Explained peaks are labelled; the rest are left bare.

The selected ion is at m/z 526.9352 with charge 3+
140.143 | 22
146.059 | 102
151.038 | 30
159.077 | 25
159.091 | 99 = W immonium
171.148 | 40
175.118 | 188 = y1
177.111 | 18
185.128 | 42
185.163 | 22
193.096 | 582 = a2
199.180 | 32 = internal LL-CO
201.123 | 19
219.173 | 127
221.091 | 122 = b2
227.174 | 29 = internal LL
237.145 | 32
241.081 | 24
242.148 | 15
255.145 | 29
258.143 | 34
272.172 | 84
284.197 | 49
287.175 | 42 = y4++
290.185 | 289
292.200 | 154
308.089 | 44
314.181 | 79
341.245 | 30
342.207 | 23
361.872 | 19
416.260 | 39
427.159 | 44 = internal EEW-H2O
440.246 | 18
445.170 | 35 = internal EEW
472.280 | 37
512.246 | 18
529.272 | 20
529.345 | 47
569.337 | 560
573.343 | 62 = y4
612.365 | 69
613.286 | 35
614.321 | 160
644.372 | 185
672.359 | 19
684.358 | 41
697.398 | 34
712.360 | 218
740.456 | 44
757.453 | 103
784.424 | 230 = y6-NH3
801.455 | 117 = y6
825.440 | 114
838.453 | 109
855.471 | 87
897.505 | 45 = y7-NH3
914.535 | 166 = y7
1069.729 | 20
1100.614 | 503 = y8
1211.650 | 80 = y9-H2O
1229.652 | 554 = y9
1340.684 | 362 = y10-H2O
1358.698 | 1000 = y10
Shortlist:
- GYEEWLLN(deam)EIRR | very high
PTMs: deamidation on N8; Theoretical neutral mass: 1577.7838 Da; Explained intensity: 56%; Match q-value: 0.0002; Observed mass: 1577.784 Da

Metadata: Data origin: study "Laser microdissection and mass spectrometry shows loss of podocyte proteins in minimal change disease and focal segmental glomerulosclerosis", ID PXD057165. In terms of species, the sample is from Homo sapiens. Observational proteomic study comparing podocyte proteins in laser-microdissected glomeruli from kidney biopsies of adults with minimal change disease and primary focal segmental glomerulosclerosis against membranous nephropathy (proteinuric control) and time-zero kidney transplant biopsies (nonproteinuric control). Each case was processed and analysed separately by label-free LC-MS/MS. Sample details: material: kidney glomeruli (laser-microdissected, FFPE biopsy); clinical group: control (time zero kidney transplant). Digestion: trypsin. Source instrument: Q Exactive.